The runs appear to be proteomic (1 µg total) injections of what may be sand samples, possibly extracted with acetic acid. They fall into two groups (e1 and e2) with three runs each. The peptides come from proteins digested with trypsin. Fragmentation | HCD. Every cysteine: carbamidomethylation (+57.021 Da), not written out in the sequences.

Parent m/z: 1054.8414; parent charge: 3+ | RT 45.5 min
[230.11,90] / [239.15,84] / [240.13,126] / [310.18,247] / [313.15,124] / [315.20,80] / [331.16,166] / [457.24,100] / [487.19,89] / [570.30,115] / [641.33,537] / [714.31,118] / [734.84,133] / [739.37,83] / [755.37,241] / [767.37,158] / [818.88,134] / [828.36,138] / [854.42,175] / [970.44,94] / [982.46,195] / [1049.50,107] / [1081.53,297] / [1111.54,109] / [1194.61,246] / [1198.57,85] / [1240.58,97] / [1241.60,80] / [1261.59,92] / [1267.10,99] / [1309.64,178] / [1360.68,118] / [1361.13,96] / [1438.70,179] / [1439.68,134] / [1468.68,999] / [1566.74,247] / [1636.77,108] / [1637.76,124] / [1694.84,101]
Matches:
1. SAATLDAHSQVLDEQKPMEEQVNPSFYK 99%
Monoisotopic mass: 3161.4975 Da; Matched intensity: 72%; Bonds covered: 16 of 27; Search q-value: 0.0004; Measured neutral mass: 3161.502 Da; Specificity: one end was not made by the enzyme; Order taken from the database: S1-A3, L5-A7, S9-Q10, E14-Q15, P17-M18, E20-V22, P24-S25, Y27-K28
Annotation: 230.11 b3, 310.18 y2, 313.15 b4-H2O, 331.16 b4, 457.24 y3, 487.19 internal PMEE, 641.33 y5, 714.31 internal PMEEQV, 734.84 y12²⁺, 739.37 a8, 755.37 y6, 767.37 b8, 982.46 b10, 1081.53 b11, 1111.54 y9, 1194.61 b12, 1198.57 y20²⁺, 1240.58 y10, 1261.59 b23²⁺, 1267.10 y21²⁺, 1309.64 b13, 1468.68 y12, 1566.74 b15, 1694.84 b16